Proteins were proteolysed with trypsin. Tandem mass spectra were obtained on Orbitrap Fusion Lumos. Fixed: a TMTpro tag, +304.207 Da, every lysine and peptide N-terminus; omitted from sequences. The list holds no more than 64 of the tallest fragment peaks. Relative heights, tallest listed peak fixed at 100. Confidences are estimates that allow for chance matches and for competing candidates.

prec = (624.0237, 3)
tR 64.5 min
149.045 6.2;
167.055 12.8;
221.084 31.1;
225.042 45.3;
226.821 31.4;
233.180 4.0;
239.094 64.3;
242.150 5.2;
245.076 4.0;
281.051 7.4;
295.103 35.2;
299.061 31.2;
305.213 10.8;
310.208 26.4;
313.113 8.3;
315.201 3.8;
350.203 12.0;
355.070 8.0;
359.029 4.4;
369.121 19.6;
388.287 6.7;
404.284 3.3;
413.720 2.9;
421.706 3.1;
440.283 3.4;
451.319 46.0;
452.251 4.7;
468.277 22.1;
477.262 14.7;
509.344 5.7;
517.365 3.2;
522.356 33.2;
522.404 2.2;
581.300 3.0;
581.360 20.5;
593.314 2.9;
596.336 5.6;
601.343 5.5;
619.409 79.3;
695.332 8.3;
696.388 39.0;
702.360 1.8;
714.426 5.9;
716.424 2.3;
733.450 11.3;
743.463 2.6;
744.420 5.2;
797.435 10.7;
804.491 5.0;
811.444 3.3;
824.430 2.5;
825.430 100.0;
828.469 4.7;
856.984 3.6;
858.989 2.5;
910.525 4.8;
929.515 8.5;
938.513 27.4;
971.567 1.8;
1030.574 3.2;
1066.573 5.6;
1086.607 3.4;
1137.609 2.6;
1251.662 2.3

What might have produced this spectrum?
YIN(deam)ELQANPAK, confident

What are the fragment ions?
y1 451.319; y2 522.356; y3 619.409; y3²⁺ 310.208; y4 733.450; y5 804.491; b1 468.277; b2 581.360; b3 696.388; b4 825.430; b5 938.513; b6 1066.573; b7 1137.609; b8 1251.662; y4-NH3 716.424; a1 440.283; a4 797.435; a5 910.525; internal-LQ 242.150; internal-N(deam)E 245.076; cleaved tag 305.213

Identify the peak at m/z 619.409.
m/z: 619.409 | Ion: y3 | Description: the last 3 residues (PAK), charge 1+

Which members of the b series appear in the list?
b1, b2, b3, b4, b5, b6, b7 and b8.

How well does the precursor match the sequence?
That is an error of 0.0 ppm, since the calculated m/z is 624.0237.

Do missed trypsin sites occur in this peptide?
No site was missed.